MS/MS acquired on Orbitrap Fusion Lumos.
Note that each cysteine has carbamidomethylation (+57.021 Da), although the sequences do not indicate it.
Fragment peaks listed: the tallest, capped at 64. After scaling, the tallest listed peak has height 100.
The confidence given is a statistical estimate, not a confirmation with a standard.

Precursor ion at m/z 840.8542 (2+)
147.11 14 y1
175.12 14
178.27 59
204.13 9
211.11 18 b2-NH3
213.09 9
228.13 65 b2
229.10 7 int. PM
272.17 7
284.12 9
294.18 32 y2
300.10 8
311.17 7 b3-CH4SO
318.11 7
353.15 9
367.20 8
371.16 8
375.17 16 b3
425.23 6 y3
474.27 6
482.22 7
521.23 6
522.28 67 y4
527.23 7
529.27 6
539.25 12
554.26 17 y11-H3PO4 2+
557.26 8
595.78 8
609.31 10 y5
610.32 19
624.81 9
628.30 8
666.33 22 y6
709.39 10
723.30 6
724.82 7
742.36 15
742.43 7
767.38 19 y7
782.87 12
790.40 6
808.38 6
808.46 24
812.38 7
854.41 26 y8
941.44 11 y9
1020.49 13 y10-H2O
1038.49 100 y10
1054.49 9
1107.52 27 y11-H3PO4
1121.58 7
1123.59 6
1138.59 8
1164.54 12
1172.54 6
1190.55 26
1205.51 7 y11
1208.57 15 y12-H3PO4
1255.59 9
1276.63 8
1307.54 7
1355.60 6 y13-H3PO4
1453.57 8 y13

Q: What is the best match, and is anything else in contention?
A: VQM[+15.9949]TS[+79.9663]PSSTGSPMFK - 0.99